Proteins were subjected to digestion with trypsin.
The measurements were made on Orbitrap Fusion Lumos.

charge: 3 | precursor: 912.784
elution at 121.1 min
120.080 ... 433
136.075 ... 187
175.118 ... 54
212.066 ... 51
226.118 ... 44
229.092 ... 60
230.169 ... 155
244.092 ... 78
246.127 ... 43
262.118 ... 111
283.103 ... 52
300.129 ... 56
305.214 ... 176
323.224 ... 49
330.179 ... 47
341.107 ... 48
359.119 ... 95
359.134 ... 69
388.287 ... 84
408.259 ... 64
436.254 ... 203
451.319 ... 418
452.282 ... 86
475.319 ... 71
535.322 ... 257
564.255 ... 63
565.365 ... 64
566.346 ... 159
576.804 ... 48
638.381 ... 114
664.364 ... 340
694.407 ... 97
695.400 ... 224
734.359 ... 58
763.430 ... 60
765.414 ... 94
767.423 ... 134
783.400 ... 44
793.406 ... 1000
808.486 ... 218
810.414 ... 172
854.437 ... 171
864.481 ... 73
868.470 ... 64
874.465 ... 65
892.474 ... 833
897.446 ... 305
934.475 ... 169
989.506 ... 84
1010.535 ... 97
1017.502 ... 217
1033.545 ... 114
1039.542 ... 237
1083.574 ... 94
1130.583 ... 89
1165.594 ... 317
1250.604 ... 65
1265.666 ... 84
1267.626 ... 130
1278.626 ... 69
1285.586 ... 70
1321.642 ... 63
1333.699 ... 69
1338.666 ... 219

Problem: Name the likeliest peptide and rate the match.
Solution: (tmtpro)-MVEEVFNNAIDC(cam)LSDEDK(tmtpro) - very strong, 99%

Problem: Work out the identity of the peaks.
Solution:
| m/z | ion |
|---|---|
| 120.080 | imm(F) |
| 229.092 | int NN |
| 262.118 | int FN |
| 300.129 | int NNA |
| 305.214 | cleaved tag |
| 408.259 | a1 |
| 436.254 | b1 |
| 451.319 | y1 |
| 535.322 | b2 |
| 566.346 | y2 |
| 664.364 | b3 |
| 765.414 | a4 |
| 793.406 | b4 |
| 810.414 | y4 |
| 864.481 | a5 |
| 874.465 | b5-H2O |
| 892.474 | b5 |
| 897.446 | y5 |
| 1010.535 | y6 |
| 1039.542 | b6 |
| 1250.604 | b8-NH3 |
| 1267.626 | b8 |
| 1285.586 | y8 |
| 1321.642 | b9-NH3 |
| 1338.666 | b9 |
Probably mixed in: (tmtpro)-FIEC(cam)YIAEQNMVSIAVGC(cam)ATR/3 at m/z 912.79, with y1 175.118, y5 564.255, b2 565.365, b3 694.407, y7 734.359, b4 854.437, y9 934.475, b5 1017.502, y10 1033.545, b6 1130.583, y12 1278.626